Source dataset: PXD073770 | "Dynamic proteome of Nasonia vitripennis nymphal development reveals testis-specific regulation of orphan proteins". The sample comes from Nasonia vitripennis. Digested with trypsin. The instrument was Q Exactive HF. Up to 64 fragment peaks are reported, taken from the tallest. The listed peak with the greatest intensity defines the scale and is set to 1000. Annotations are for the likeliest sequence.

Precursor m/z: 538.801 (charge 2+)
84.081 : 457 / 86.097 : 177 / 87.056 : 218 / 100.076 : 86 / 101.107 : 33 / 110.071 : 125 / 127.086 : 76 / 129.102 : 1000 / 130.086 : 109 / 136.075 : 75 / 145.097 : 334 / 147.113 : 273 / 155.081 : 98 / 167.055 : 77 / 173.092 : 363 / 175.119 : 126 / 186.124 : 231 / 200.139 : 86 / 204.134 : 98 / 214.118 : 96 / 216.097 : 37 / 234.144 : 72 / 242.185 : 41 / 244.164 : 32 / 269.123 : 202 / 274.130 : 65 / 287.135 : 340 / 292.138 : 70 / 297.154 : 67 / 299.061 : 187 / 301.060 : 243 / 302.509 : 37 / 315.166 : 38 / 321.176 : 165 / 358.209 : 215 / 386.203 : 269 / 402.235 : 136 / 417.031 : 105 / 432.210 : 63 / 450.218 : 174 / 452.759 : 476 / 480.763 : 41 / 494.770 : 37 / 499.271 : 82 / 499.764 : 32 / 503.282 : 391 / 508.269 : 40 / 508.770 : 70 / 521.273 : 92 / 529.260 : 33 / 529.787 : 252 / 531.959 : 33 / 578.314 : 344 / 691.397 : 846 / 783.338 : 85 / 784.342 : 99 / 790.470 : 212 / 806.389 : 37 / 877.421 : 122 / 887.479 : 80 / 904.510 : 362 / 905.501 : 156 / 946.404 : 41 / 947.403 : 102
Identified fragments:
| m/z | ion |
|---|---|
| 147.11 | y_1 |
| 234.14 | y_2 |
| 321.18 | y_3 |
| 450.22 | y_4 |
| 578.31 | y_5 |
| 691.40 | y_6 |
| 790.47 | y_7 |
| 904.51 | y_8 |
| 452.76 | y_8 2+ |
| 503.28 | y_9 2+ |
| 173.09 | b_2 |
| 287.14 | b_3 |
| 386.20 | b_4 |
| 129.10 | y_1-H2O |
| 130.09 | y_1-NH3 |
| 432.21 | y_4-H2O |
| 887.48 | y_8-NH3 |
| 494.77 | y_9-NH3 2+ |
| 155.08 | b_2-H2O |
| 269.12 | b_3-H2O |
| 145.10 | a_2 |
| 358.21 | a_4 |
| 186.12 | internal NV-CO |
| 214.12 | internal NV |
| 216.10 | internal TN |
| 242.19 | internal IK |
| 297.15 | internal TNV-H2O |
| 315.17 | internal TNV |
| 84.08 | Imm-K-NH3 |
| 86.10 | Imm-L/I |
| 87.06 | Imm-N |
| 101.11 | Imm-K |
Shortlist:
  ATNVIKESSK: confident
Modified residues: none
Chemical formula: C45H81N13O17
Observed mass: 1075.587 Da
Order taken from the database: none